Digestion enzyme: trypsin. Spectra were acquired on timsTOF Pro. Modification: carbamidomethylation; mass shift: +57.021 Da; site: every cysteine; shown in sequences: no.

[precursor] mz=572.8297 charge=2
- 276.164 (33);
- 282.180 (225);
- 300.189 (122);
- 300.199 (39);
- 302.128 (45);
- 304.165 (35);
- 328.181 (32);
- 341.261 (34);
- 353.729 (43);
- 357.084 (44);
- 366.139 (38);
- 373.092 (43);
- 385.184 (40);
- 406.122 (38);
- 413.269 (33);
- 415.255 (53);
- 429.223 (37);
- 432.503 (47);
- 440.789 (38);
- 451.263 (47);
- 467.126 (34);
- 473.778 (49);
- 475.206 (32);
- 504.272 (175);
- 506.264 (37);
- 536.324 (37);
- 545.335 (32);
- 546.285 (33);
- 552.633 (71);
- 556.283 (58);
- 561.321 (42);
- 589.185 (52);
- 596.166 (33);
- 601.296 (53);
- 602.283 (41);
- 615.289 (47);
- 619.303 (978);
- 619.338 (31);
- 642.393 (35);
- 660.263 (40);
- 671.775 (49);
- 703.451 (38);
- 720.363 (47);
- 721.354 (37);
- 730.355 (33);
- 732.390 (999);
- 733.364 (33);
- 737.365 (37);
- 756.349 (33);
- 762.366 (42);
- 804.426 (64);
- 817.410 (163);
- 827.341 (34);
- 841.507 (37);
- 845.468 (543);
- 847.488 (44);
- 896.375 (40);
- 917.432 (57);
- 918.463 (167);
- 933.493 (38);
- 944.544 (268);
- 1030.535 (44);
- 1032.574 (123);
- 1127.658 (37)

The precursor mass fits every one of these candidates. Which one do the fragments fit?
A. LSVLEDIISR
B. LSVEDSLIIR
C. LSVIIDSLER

C

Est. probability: 0.99
Fragment matches:
- 732.390: y6
- 619.303: y5
- 845.468: y7
- 944.544: y8
- 282.180: b3-H2O
- 504.272: y4
- 300.189: b3
- 601.296: y5-H2O
- 602.283: y5-NH3
- 841.507: b8
- 304.165: y2
- 413.269: b4